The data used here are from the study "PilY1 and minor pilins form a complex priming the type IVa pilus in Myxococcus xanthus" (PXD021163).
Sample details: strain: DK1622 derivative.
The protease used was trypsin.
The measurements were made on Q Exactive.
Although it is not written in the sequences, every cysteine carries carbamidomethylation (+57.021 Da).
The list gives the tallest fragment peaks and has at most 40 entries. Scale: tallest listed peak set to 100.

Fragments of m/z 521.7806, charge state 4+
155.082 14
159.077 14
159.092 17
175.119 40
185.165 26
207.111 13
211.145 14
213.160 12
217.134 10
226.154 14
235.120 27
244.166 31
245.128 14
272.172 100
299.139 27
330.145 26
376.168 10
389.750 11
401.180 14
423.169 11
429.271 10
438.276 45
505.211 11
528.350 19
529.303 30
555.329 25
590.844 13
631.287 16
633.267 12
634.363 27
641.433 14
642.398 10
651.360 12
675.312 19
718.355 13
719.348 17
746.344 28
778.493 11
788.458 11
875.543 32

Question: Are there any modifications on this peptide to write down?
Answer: Modifications to report: none.

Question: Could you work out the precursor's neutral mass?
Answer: It is 2083.093 Da, since (m/z − 1.00728) × 4 gives that value.

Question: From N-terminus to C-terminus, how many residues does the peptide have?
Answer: 20 residues long.

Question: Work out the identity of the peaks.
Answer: 244.166 is y2 +PK | 528.350 is y5 +GVK | 641.433 is y6 +I | 778.493 is y7 +H | 389.750 is y7^2+ | 875.543 is y8 +P | 438.276 is y8^2+ | 555.329 is y10^2+ +SF | 590.844 is y11^2+ +A | 634.363 is y12^2+ +S | 211.145 is b2 +LP | 675.312 is b6 | 226.154 is y2-18 | 376.168 is int PFM | 505.211 is int PFME | 633.267 is int PFMEGA

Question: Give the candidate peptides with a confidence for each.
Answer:
  LPFMEGAASASFPHIGVKPK (99%)